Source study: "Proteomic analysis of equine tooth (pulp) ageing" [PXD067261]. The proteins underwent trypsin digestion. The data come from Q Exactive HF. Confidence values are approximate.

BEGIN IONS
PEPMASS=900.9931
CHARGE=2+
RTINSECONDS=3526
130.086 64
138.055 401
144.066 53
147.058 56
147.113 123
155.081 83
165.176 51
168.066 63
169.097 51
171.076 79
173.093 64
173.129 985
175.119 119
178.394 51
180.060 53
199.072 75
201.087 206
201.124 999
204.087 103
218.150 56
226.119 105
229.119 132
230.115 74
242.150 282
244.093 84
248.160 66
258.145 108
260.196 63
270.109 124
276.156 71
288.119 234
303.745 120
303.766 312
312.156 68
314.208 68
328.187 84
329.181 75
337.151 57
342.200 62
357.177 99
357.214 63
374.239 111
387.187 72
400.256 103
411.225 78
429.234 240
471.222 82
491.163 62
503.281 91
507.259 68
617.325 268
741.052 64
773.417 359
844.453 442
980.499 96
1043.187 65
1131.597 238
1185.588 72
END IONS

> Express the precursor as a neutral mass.
It is 1799.972 Da, since (m/z − 1.00728) × 2 gives that value.

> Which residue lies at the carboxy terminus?
Lysine [K].

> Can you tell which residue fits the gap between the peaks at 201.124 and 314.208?
A residue mass of 113.084, that of leucine or isoleucine (L/I), matches the observed gap of 113.084.

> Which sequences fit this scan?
{"TVLDLQSSIAGVNENLK": 0.99}

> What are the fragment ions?
y1: 147.113
y2: 260.196
y3: 374.239
y4: 503.281
y5: 617.325
y7: 773.417
y11: 1131.597
b2: 201.124
b3: 314.208
b4: 429.234
b8: 844.453
y1-NH3: 130.086
y3-NH3: 357.214
b4-H2O: 411.225
a2: 173.129
int LD: 229.119
int LQ: 242.150
int NE: 244.093
int VLD: 328.187
int LQS: 329.181
int LDL: 342.200
int DLQ: 357.177
int NENL: 471.222

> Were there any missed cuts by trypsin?
Missed sites: 0.